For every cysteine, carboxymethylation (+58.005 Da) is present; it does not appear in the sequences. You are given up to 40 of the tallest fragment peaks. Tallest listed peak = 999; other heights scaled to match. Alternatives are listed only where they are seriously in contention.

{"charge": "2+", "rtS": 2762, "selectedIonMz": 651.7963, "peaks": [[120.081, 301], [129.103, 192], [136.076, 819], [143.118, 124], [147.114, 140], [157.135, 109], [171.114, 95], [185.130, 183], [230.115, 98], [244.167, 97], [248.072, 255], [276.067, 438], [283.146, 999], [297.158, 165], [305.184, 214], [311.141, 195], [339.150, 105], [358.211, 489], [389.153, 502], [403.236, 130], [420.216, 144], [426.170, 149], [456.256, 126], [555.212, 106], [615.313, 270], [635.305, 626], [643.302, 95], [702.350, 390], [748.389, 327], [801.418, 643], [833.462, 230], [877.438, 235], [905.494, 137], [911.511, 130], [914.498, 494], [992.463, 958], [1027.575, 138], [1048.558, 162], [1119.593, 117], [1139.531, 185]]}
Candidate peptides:
  YFDEISQDTGK (99%)
PTMs: none
Formula: C57H83N13O22
Calculated mass: 1301.5776 Da
Mass error: +0.4 ppm
Protein: Eukaryotic peptide chain release factor subunit 1 (Etf1, Q8BWY3)
Residues: 290-300
Protein's organism: Mus musculus
Measured neutral mass: 1301.578 Da
Order taken from the database: S6-Q7, T9-G10
Identified fragments: 120.081 imm F, 129.103 y1-H2O, 136.076 imm Y, 147.114 y1, 283.146 a2, 305.184 y3, 311.141 b2, 420.216 y4, 426.170 b3, 555.212 b4, 635.305 y6, 748.389 y7, 877.438 y8, 992.463 y9, 1139.531 y10
Likely co-fragmented peptide: NCIIVSPDAGGAK, 2+, precursor 651.82. Ions: 276.067 b2, 389.153 b3, 403.236 y5, 615.313 y7, 702.350 y8, 801.418 y9, 914.498 y10

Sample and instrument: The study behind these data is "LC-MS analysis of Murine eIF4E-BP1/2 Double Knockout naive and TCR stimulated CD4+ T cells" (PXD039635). The sample material stems from Mus musculus. Conditions of this sample: material: CD4+ T cells. The proteins were cleaved with trypsin. The spectra were recorded on Orbitrap Fusion.